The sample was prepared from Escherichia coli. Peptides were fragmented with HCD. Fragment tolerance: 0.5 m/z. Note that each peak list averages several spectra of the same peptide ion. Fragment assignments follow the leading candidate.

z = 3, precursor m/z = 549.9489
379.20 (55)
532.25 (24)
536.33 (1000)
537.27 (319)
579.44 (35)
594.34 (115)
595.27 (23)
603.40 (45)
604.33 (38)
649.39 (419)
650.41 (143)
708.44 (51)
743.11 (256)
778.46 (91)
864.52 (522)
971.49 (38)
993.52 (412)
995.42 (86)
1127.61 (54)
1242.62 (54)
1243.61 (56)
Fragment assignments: 536.33 y4; 537.27 y4 13C; 649.39 b5; 650.41 b5 13C; 708.44 y6-H2O; 743.11 y13²⁺; 778.46 b6; 993.52 b9; 1127.61 y10
Possible peptides: {"YEIDKESGAL(+6)FVDR": 0.99}
Elemental formula: C67[13C]6H112N18O25
Matched intensity: 72%
Species: Escherichia coli